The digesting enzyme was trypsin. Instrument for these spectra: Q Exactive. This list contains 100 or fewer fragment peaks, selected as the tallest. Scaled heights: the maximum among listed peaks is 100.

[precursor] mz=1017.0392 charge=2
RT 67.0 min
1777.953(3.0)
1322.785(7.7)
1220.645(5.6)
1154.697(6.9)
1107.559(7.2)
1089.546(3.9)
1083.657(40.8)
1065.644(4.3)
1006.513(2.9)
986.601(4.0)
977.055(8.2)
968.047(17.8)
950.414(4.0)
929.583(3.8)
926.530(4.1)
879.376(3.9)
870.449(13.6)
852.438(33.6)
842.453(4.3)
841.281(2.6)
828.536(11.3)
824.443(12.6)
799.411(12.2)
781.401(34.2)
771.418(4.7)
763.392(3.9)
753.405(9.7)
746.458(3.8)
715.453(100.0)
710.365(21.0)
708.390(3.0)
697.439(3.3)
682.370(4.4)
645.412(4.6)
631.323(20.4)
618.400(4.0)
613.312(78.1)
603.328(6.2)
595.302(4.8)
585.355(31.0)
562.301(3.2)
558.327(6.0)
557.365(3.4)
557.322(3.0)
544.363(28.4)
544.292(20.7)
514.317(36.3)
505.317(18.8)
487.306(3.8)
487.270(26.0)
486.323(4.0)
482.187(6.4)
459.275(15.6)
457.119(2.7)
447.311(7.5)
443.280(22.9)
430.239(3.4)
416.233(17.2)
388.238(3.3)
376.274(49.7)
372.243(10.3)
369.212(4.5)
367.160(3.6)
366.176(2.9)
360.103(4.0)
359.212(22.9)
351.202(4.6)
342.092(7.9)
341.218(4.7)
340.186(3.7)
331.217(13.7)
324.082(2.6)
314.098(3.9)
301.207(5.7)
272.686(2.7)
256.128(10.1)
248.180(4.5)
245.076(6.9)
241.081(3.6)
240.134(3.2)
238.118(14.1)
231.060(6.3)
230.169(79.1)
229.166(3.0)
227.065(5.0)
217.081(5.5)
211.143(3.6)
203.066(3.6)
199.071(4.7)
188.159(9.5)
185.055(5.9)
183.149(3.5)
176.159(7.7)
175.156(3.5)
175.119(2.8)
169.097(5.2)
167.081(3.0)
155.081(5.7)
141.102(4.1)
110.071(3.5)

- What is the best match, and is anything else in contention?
  (tmt)-EGAGS(ph)PAAPGTLPLEK(tmt)
Certainty: 99%

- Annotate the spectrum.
  141.102 = internal PA-CO, 155.081 = internal PG, 169.097 = internal PA, 183.149 = internal LP-CO, 211.143 = internal LP, 230.169 = cleaved tag, 238.118 = internal PGT-H2O, 240.134 = internal PAA, 256.128 = internal PGT, 331.217 = a1, 340.186 = internal PLE, 359.212 = b1, 369.212 = internal PGTL, 376.274 = y1, 388.238 = a2, 416.233 = b2, 459.275 = a3, 487.270 = b3, 487.306 = y2-H2O, 505.317 = y2, 544.292 = b4, 613.312 = b5-H3PO4, 618.400 = y3, 697.439 = y4-H2O, 710.365 = b6-H3PO4, 715.453 = y4, 781.401 = b7-H3PO4, 828.536 = y5, 852.438 = b8-H3PO4, 879.376 = b7, 929.583 = y6, 950.414 = b8, 968.047 = p-H3PO4^2+, 986.601 = y7, 1006.513 = b10-H3PO4, 1065.644 = y8-H2O, 1083.657 = y8, 1107.559 = b11-H3PO4, 1154.697 = y9, 1220.645 = b12-H3PO4, 1322.785 = y11

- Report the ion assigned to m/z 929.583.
  At m/z 929.583: y6, corresponding to the last 6 residues (TLPLEK), charge 1+.

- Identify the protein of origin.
  Transcription factor SOX-15 (SOX15, O60248), residues 33 to 48.